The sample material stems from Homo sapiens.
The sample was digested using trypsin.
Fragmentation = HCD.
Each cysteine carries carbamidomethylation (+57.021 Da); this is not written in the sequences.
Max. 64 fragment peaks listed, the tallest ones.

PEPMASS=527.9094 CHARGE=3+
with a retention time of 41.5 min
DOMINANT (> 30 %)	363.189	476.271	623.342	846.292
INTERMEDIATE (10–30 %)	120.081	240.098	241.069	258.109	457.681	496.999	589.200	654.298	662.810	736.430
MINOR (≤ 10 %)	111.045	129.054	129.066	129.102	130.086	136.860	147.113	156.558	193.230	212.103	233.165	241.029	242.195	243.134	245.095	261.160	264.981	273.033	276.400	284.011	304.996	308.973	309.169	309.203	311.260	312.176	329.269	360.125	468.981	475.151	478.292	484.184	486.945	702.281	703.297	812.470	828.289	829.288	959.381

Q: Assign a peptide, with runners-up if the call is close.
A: EQPM(ox)DDNIFISEK
Probability: 99%

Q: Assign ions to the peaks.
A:
147.113  y1
363.189  y3
476.271  y4
623.342  y5
312.176  y5²⁺
736.430  y6
662.810  y11²⁺
258.109  b2
846.292  b7
959.381  b8
129.102  y1-H2O
130.086  y1-NH3
654.298  y11-NH3²⁺
240.098  b2-H2O
484.184  b4-H2O
828.289  b7-H2O
233.165  int. IF-CO
245.095  int. PM(ox)
261.160  int. IF
360.125  int. PM(ox)D
475.151  int. PM(ox)DD
702.281  int. PM(ox)DDNI
120.081  Imm-F

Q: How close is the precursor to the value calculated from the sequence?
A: We calculate m/z 527.9082, so the error is +2.2 ppm.